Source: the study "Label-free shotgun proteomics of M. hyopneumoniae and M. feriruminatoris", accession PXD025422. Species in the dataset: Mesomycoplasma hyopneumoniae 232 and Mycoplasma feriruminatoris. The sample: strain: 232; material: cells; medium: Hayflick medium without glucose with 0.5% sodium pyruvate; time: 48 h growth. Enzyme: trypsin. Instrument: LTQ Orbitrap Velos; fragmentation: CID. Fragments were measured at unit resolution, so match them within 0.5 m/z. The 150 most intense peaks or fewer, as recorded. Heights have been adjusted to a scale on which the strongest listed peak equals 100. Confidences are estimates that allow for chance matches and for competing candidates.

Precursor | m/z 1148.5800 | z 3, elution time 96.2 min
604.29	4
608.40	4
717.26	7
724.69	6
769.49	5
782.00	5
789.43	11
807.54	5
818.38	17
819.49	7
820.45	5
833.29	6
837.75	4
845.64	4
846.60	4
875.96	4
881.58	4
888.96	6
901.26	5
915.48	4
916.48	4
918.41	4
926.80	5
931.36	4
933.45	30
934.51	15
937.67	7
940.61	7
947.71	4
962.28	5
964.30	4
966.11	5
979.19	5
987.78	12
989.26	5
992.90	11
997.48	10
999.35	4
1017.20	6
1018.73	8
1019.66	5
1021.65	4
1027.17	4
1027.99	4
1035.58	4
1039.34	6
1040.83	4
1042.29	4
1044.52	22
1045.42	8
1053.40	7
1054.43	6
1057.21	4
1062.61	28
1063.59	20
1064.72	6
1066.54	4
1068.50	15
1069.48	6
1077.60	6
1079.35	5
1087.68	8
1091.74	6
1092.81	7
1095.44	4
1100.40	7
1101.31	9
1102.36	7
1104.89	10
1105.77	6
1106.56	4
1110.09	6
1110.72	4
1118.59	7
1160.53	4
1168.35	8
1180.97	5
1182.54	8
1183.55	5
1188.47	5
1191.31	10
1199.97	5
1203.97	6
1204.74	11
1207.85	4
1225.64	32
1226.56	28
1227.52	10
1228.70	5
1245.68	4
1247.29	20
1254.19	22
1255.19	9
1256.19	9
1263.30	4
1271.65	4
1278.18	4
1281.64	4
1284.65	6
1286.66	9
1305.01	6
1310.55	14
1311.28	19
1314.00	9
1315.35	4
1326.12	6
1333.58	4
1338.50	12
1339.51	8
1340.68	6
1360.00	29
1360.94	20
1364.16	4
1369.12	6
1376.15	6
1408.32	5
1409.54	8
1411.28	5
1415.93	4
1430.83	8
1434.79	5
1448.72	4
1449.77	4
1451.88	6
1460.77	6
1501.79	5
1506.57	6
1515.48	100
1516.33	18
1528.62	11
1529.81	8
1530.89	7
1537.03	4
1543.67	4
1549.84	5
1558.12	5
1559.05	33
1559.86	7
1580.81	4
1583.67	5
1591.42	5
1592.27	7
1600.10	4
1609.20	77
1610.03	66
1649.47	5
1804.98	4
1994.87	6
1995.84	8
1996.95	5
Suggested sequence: ILTSPNVVIVFHQPNCGACILYENTIDEVNK - secure, 99%
Mods: none | Chemical formula: C153H243N39O47S2 | Monoisotopic mass: 3442.7265 Da | Intensity explained: 30% | Bond coverage: 13 of 30 | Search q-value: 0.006 | Precursor neutral mass: 3442.718 Da | Order not fixed by the main ion series: P5-N6, F11-H12, P14-C19, I20-N24, T25-I26, D27-K31
Matched peaks:
| m/z | ion |
|---|---|
| 1515.48 | y27 2+ |
| 1609.20 | y29 2+ |
| 1559.05 | y28 2+ |
| 1360.00 | y24 2+ |
| 1062.61 | y19 2+ |
| 1044.52 | y9-NH3 |
| 1254.19 | y22 2+ |
| 818.38 | y7 |
| 1310.55 | y23 2+ |
| 1204.74 | y21 2+ |
| 997.48 | b19 2+ |
| 1314.00 | b24 2+ |
| 1430.83 | b13-H2O |
| 1409.54 | y25 2+ |
| 1045.42 | y9-NH3 isotope |
| 819.49 | y7 isotope |
| 604.29 | y5 |
| 1449.77 | b13 isotope |
| 1448.72 | b13 |